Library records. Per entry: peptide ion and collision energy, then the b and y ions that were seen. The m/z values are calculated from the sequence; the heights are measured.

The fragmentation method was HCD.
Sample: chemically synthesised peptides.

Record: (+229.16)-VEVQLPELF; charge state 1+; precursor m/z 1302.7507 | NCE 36
279.1703   1.0% y2+
329.2386   17.0% b1+
458.2812   63.0% b2+
505.2657   2.0% y4+
557.3496   48.0% b3+
685.4082   100.0% b4+
798.4922   16.0% b5+
895.5450   1.0% b6+
1024.5876   4.0% b7+

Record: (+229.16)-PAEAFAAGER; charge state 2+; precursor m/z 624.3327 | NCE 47
175.1190   100.0% y1+
304.1616   5.0% y2+
327.2230   2.0% b1+
361.1830   15.0% y3+
398.2601   22.0% b2+
432.2201   13.0% y4+
503.2572   11.0% y5+
527.3027   62.0% b3+
598.3398   77.0% b4+
650.3256   9.0% y6+
721.3628   27.0% y7+
745.4082   41.0% b5+
816.4453   17.0% b6+
850.4053   7.0% y8+
887.4824   4.0% b7+
921.4424   7.0% y9+
944.5039   2.0% b8+

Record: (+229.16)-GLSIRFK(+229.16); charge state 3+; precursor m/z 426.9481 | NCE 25
262.1757   17.0% y2++
287.1917   4.0% b1+
340.2263   4.0% y3++
376.2757   62.0% y1+
378.7501   82.0% b5++
396.7683   9.0% y4++
400.2757   23.0% b2+
440.2843   4.0% y5++
452.2843   15.0% b6++
487.3078   87.0% b3+
523.3442   100.0% y2+
600.3918   23.0% b4+

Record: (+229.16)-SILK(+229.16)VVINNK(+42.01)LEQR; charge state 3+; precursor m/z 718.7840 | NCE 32
175.1190   26.0% y1+
303.1775   75.0% y2+
317.2022   15.0% b1+
430.2863   13.0% b2+
432.2201   8.0% y3+
450.8178   44.0% b4++
500.3520   75.0% b5++
543.3704   8.0% b3+
545.3042   8.0% y4+
549.8862   100.0% b6++
606.4282   48.0% b7++
663.4497   24.0% b8++
715.4097   10.0% y5+
720.4711   25.0% b9++
805.5239   53.0% b10++
829.4526   12.0% y6+
862.0659   22.0% b11++
863.0328   18.0% y12++
919.5749   16.0% y13++
926.5872   51.0% b12++
943.4955   25.0% y7+
990.6165   13.0% b13++
1056.5796   31.0% y8+
1098.7651   5.0% b6+
1155.6481   19.0% y9+
1254.7164   13.0% y10+

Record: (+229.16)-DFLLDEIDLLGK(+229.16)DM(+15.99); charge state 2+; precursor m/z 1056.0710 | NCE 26
345.1971   33.0% b1+
492.2656   18.0% b2+
605.3496   32.0% b3+
695.3596   33.0% y4+
718.4337   35.0% b4+
808.4436   16.0% y5+
833.4606   71.0% b5+
916.0345   26.0% b12++
921.5276   38.0% y6+
962.5032   24.0% b6+
973.5480   100.0% b13++
1036.5546   16.0% y7+
1075.5873   19.0% b7+
1149.6387   11.0% y8+
1190.6143   35.0% b8+
1278.6813   24.0% y9+
1393.7083   9.0% y10+
1416.7823   8.0% b10+

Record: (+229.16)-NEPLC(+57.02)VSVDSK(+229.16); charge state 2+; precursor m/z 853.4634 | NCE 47
344.2131   100.0% b1+
376.2757   19.0% y1+
463.3078   50.0% y2+
473.2557   57.0% b2+
570.3085   17.0% b3+
578.3347   12.0% y3+
677.4031   2.0% y4+
683.3926   10.0% b4+
764.4351   7.0% y5+
843.4232   7.0% b5+
942.4916   1.0% b6+
1023.5342   2.0% y7+
1029.5237   2.0% b7+

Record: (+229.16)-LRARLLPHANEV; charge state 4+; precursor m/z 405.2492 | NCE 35
118.0863   14.0% y1+
242.8361   3.0% b4+++
250.1813   2.0% b2++
280.5307   2.0% b5+++
318.2254   9.0% b6+++
343.2543   2.0% b1+
350.5764   56.0% b7+++
363.7504   7.0% b4++
396.2627   100.0% b8+++
419.9417   20.0% b9+++
457.9560   44.0% b10+++
476.8345   11.0% b6++
500.9702   4.0% b11+++
525.3609   34.0% b7++
593.8903   19.0% b8++
629.4089   3.0% b9++
686.4304   2.0% b10++

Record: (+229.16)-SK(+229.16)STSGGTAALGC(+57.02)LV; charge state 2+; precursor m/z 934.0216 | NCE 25
231.1703   6.0% y2+
391.2010   6.0% y3+
448.2224   2.0% y4+
532.3110   1.0% b7++
561.3065   7.0% y5+
582.8349   3.0% b8++
618.3535   12.0% b9++
632.3436   4.0% y6+
653.8720   45.0% b10++
674.4601   2.0% b2+
703.3807   3.0% y7+
710.4140   80.0% b11++
738.9247   25.0% b12++
804.4284   2.0% y8+
818.9401   94.0% b13++
875.4821   100.0% b14++
949.5718   3.0% b5+
1006.5933   2.0% b6+
1063.6147   2.0% b7+
1164.6625   4.0% b8+
1235.6996   7.0% b9+
1306.7367   12.0% b10+
1419.8208   9.0% b11+
1476.8423   4.0% b12+

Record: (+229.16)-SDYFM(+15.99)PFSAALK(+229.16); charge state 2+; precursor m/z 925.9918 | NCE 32
317.2022   12.0% b1+
376.2757   56.0% y1+
432.2292   79.0% b2+
489.3598   27.0% y2+
560.3969   26.0% y3+
595.2925   36.0% b3+
631.4340   21.0% y4+
718.4661   23.0% y5+
742.3609   60.0% b4+
865.5345   6.0% y6+
889.3963   40.0% b5+
962.5872   100.0% y7+
1109.6227   9.0% y8+
1133.5175   4.0% b7+
1220.5496   4.0% b8+
1256.6910   4.0% y9+
1291.5867   5.0% b9+
1362.6238   6.0% b10+
1419.7544   8.0% y10+
1475.7078   6.0% b11+
1534.7814   2.0% y11+

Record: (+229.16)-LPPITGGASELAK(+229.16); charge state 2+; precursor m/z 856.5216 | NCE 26
343.2543   41.0% b1+
376.2757   3.0% y1+
440.3070   2.0% b2+
447.3128   2.0% y2+
560.3969   2.0% y3+
636.8717   1.0% y11++
650.4438   3.0% b4+
685.3981   100.0% y12++
751.4915   2.0% b5+
776.4716   1.0% y5+
847.5087   4.0% y6+
961.5516   3.0% y8+
1062.5992   5.0% y9+
1152.6462   1.0% b10+
1265.7302   1.0% b11+
1272.7361   3.0% y11+
1336.7673   1.0% b12+
1369.7888   39.0% y12+

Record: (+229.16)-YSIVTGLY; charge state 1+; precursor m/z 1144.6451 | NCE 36
393.2336   36.0% b1+
480.2656   100.0% b2+
593.3496   56.0% b3+
692.4180   23.0% b4+
793.4657   7.0% b5+
850.4872   7.0% b6+

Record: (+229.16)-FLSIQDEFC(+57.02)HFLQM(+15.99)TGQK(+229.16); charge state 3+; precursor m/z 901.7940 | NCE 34
376.2757   62.5% y1+
377.2386   31.2% b1+
490.3227   31.2% b2+
504.3343   18.8% y2+
561.3558   75.0% y3+
577.3547   25.0% b3+
662.4034   81.2% y4+
667.8580   25.0% y9++
690.4388   31.2% b4+
747.8734   12.5% y10++
753.8661   100.0% b10++
809.4388   31.2% y5+
818.4974   25.0% b5+
821.4076   6.2% y11++
827.4003   75.0% b11++
883.9423   50.0% b12++
885.9289   12.5% y12++
933.5243   62.5% b6+
937.4974   37.5% y6+
947.9716   31.2% b13++
1050.5815   31.2% y7+
1062.5669   37.5% b7+
1064.0137   6.2% y15++
1197.6499   18.8% y8+
1209.6353   25.0% b8+
1369.6660   31.2% b9+

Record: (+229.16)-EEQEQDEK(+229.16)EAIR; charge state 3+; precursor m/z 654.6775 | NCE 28
175.1190   24.0% y1+
288.2030   2.0% y2+
423.2740   24.0% y5++
487.7953   100.0% y6++
545.3087   7.0% y7++
609.3380   28.0% y8++
616.3140   4.0% b3+
737.8886   11.0% y10++
745.3566   8.0% b4+
802.4099   19.0% y11++
837.9148   9.0% b10++
894.4568   20.0% b11++
988.4421   13.0% b6+

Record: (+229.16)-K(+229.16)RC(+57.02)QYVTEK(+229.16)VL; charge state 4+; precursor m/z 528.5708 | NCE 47
132.1019   45.6% y1+
231.1703   78.5% y2+
248.5146   13.9% b2+++
301.8581   11.4% b3+++
344.5443   70.9% b4+++
372.2682   17.7% b2++
398.8988   64.6% b5+++
431.9216   15.2% b6+++
452.2836   100.0% b3++
465.6041   16.5% b7+++
508.9517   13.9% y10+++
516.3129   72.2% b4++
597.8445   69.6% b5++
627.7043   19.0% b9+++
647.3787   20.3% b6++
697.9026   22.8% b7++
717.4708   34.2% y4+
762.4239   49.4% b8++
762.9240   35.4% y10++
818.5185   39.2% y5+